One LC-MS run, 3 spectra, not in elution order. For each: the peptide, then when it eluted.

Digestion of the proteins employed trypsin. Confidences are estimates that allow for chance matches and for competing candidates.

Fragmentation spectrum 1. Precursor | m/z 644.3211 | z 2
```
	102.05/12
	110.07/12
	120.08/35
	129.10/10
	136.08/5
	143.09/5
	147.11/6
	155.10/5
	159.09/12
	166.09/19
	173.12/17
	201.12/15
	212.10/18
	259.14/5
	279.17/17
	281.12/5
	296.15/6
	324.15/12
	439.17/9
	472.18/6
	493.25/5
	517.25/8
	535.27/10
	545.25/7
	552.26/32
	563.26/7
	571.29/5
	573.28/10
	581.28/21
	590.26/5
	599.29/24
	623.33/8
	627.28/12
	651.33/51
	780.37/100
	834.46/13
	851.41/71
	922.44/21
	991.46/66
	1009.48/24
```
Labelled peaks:
* 166.09 = y1
* 279.17 = y2
* 324.15 = b2
* 439.17 = b3
* 552.26 = b4
* 651.33 = b5
* 780.37 = b6
* 851.41 = b7
* 922.44 = b8
* 1009.48 = b9
* 991.46 = b9-H2O
* 296.15 = a2
* 623.33 = a5
* 102.05 = imm E
* 110.07 = imm H
* 120.08 = imm F
Ranked matches:
* HWDLVEAASLF [0.99]
Recorded at 75.7 min

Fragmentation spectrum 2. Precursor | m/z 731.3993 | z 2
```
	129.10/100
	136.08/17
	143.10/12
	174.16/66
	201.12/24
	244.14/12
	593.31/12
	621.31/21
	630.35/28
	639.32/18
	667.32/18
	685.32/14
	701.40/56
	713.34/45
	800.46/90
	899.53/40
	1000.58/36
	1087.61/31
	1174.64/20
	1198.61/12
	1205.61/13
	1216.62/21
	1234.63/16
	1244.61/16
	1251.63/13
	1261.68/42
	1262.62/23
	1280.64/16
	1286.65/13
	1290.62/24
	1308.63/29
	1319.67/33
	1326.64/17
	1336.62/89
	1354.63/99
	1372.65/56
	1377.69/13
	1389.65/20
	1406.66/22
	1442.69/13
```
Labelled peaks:
* 630.35 = y6
* 701.40 = y7
* 800.46 = y8
* 899.53 = y9
* 1000.58 = y10
* 1087.61 = y11
* 1174.64 = y12
* 1261.68 = y13
* 201.12 = b2
Ranked matches:
* VTSSSTVVAALEAAR [0.99]
Recorded at 41.6 min

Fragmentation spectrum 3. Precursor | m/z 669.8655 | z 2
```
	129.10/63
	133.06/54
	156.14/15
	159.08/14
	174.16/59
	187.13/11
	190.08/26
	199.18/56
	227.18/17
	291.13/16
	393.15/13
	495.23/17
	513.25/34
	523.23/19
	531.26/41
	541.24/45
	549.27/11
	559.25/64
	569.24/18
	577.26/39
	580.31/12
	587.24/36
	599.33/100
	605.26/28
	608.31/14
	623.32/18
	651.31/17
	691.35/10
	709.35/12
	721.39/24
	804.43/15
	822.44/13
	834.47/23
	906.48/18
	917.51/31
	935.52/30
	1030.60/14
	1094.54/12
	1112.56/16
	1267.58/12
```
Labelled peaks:
* 133.06 = y1
* 190.08 = y2
* 291.13 = y3
* 1112.56 = y10
* 227.18 = b2
* 721.39 = b6
* 834.47 = b7
* 935.52 = b8
* 1094.54 = y10-H2O
* 917.51 = b8-H2O
* 1030.60 = b9-H2O
* 199.18 = a2
Ranked matches:
* IIELDHLTITGN [0.99]
Recorded at 50.2 min